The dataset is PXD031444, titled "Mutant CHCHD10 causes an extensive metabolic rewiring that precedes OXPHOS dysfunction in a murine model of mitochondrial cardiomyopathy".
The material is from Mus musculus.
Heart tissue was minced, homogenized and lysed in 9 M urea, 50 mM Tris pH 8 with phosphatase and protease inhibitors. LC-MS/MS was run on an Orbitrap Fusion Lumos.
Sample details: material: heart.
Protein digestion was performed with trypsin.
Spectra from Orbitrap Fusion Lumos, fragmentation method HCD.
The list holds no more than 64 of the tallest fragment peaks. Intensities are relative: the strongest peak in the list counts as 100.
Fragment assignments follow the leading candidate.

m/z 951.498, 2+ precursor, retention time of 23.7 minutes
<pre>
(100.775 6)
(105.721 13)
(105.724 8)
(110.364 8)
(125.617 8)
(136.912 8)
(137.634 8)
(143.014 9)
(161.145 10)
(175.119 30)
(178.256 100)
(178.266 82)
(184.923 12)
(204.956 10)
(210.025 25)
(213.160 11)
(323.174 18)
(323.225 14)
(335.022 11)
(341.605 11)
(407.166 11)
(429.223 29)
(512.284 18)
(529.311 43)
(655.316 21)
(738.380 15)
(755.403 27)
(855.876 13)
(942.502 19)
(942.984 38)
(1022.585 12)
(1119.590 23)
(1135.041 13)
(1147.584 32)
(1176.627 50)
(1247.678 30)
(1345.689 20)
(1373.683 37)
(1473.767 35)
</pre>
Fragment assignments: 175.119 -> y1, 323.174 -> internal-APGP, 429.223 -> b4, 512.284 -> y5-NH3, 529.311 -> y5, 655.316 -> b6, 738.380 -> y7-NH3, 755.403 -> y7, 942.984 -> precursor-NH3++, 1119.590 -> a12, 1147.584 -> b12, 1176.627 -> y12, 1247.678 -> y13, 1345.689 -> a14, 1373.683 -> b14, 1473.767 -> y15
Candidates, best first:
  NSARPEAPGPAVPEPASVR [90%]
Modifications: none
Observed mass: 1900.981 Da